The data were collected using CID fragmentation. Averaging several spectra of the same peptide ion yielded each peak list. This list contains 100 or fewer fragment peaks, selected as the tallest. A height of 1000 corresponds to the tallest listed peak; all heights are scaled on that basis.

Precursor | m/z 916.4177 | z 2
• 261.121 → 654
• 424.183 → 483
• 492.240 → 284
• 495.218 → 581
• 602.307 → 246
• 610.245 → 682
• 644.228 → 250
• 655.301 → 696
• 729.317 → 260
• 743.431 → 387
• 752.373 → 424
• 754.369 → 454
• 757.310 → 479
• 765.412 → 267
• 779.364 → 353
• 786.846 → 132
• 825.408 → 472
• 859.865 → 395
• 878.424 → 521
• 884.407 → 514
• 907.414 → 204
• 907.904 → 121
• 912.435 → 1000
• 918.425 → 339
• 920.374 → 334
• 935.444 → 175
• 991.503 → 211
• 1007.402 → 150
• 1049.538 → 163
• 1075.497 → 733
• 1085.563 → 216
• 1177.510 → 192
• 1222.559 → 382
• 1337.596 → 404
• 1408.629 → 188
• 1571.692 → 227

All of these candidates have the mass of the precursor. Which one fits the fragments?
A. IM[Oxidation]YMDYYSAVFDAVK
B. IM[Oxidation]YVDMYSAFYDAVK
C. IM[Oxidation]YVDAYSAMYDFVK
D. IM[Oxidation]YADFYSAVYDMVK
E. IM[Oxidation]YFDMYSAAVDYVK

Chosen: D (IM[Oxidation]YADFYSAVYDMVK).

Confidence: very high
Explained peaks:
mz,ion
261.12,b2+
424.18,b3+
492.24,y4+
495.22,b4+
610.25,b5+
655.30,y5+
729.32,a6+
754.37,y6+
757.31,b6+
825.41,y7+
859.87,y14++
884.41,precursor-CH4SO++
907.90,precursor-NH3++
912.44,y8+
920.37,b7+
1007.40,b8+
1075.50,y9+
1177.51,b10+
1222.56,y10+
1337.60,y11+
1408.63,y12+
1571.69,y13+